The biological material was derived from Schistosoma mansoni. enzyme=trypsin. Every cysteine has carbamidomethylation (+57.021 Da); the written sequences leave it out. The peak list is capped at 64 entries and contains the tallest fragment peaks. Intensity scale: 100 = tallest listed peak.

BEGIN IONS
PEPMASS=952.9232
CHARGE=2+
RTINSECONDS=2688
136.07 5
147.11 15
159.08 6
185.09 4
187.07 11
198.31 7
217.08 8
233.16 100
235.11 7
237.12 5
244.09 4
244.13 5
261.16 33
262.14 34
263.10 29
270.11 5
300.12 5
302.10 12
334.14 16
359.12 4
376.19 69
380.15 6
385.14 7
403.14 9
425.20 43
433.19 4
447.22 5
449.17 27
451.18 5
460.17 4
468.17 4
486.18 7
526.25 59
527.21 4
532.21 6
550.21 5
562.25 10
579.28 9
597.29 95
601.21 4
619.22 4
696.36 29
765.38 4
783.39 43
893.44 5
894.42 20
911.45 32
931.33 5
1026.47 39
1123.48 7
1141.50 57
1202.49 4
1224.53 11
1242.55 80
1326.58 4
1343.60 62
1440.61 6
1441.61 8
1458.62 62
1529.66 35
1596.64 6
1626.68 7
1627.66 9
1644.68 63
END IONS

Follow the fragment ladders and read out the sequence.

The neutral mass is 1903.832 Da for the 2+ precursor at m/z 952.9232.

y series | from C-terminus | start H2O + H+ (19.018):
y1 147.11: +128.09 = K
y2 262.14: +115.03 = D
y3 425.20: +163.06 = Y
y4 526.25: +101.05 = T
y5 597.29: +71.04 = A
y6 696.36: +99.07 = V
y7 783.39: +87.03 = S
y8 911.45: +128.06 = Q
y9 1026.47: +115.02 = D
y10 1141.50: +115.03 = D
y11 1242.55: +101.05 = T
y12 1343.60: +101.05 = T
y13 1458.62: +115.02 = D
y14 1529.66: +71.04 = A
y15 1644.68: +115.02 = D
Between the last y ion and the whole peptide (MH+): 260.16 = maybe F + L/I; order not shown

We read the b series from the N-terminus, starting from a proton (1.007):
b2 261.16: +260.15 = maybe F + L/I; order not shown
b3 376.19: +115.03 = D
b4 447.22: +71.03 = A
b5 562.25: +115.03 = D

These singly charged ions give only part of the sequence: [260.15]DADTTDDQSVATYDK.

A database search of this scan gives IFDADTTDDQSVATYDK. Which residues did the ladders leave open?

260.15: IF, 260.152 by calculation
Peptide mass: 1903.832 Da (calculated).

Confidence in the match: confident
Assigned peaks:
mz,ion
136.07,Y immonium
147.11,y1
159.08,internal DA-CO
187.07,internal DA
217.08,internal DT
233.16,a2
235.11,internal FD-CO
244.09,internal DQ
244.13,y2-H2O
261.16,b2
262.14,y2
263.10,internal FD
302.10,internal DAD
334.14,internal FDA
359.12,internal DDQ
376.19,b3
380.15,internal TYD
403.14,internal DADT
425.20,y3
447.22,b4
449.17,internal FDAD
451.18,internal ATYD
460.17,internal TDDQ
526.25,y4
562.25,b5
579.28,y5-H2O
597.29,y5
696.36,y6
765.38,y7-H2O
783.39,y7
893.44,y8-H2O
894.42,y8-NH3
911.45,y8
1026.47,y9
1123.48,y10-H2O
1141.50,y10
1224.53,y11-H2O
1242.55,y11
1326.58,y12-NH3
1343.60,y12
1440.61,y13-H2O
1441.61,y13-NH3
1458.62,y13
1529.66,y14
1626.68,b15-NH3
1627.66,y15-NH3
1644.68,y15